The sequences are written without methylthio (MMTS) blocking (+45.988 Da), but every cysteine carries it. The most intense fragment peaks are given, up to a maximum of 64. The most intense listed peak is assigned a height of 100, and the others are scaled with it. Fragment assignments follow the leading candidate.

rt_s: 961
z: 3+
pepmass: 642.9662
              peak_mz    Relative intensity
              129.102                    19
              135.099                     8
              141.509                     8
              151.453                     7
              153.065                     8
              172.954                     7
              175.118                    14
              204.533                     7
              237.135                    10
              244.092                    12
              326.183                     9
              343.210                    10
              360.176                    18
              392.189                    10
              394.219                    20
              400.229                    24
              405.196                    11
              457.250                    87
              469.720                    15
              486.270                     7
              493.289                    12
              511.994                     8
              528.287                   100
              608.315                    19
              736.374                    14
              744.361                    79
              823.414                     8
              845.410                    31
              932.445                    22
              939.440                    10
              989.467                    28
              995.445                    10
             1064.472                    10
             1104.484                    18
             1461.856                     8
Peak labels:
y1 175.118
internal HV 237.135
internal DQ 244.092
y3-NH3 326.183
y3 343.210
b6-NH3++ 360.176
b3 394.219
y4 400.229
y5 457.250
b8++ 469.720
b4 493.289
y6 528.287
b5 608.315
b6 736.374
y8 744.361
b7 823.414
y9 845.410
y10 932.445
y11 989.467
b9 995.445
b10-H2O 1064.472
y12 1104.484
Possible peptides:
#1 KQHVDQSN(+0.98)GSTTDAGGPAR	firm
Molecular formula: C76H123N27O32
Calculated mass: 1925.8827 Da
Matched intensity: 83%
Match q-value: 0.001

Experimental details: The sample material stems from Marchantia polymorpha. Cleavage enzyme: trypsin. MS/MS on Orbitrap Exploris 480, fragmentation by HCD.